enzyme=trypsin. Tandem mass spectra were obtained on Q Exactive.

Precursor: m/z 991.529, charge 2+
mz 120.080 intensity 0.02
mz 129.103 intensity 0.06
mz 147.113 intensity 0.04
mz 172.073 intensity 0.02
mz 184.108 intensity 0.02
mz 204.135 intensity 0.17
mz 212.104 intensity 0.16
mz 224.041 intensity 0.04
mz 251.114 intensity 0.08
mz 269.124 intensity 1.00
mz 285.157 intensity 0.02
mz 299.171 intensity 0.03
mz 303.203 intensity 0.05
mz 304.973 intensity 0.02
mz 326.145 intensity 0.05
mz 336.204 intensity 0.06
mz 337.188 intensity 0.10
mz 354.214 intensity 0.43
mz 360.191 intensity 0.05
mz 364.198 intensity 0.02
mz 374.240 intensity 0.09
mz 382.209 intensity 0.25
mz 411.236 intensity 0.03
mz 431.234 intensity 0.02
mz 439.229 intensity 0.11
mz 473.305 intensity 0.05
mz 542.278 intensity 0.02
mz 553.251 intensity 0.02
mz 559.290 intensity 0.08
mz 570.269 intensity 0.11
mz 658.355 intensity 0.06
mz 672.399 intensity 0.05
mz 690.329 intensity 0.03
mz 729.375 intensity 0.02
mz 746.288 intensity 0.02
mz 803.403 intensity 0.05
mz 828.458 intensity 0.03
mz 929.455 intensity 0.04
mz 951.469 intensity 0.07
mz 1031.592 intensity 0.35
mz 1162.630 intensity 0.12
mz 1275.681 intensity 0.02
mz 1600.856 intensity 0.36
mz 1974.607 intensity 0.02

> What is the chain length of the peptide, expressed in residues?
19 residues.

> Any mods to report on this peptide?
No, nothing to report.

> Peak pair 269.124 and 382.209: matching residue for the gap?
The gap equals 113.085 and corresponds to leucine or isoleucine (L/I), which has a residue mass of 113.084.

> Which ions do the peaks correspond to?
129.103 → y_1-18
147.113 → y_1
172.073 → int. NG
184.108 → a_2
204.135 → y_2
212.104 → b_2
251.114 → b_3-18
269.124 → b_3
285.157 → int. NGI
299.171 → int. VAQ
303.203 → y_3
326.145 → int. PNN
354.214 → a_4
360.191 → int. PYV
364.198 → b_4-18
374.240 → y_4
382.209 → b_4
439.229 → int. IPNN
473.305 → y_5
559.290 → int. PYVAQ
570.269 → int. PNNLM
658.355 → int. PYVAQV
672.399 → y_7
690.329 → b_7-17
803.403 → b_8-17
951.469 → b_9
1031.592 → y_10
1162.630 → y_11
1600.856 → y_15

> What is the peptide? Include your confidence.
PNGIPNNLMPYVAQVAVGK (confidence 0.99)

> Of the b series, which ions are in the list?
b2, b3, b4 and b9.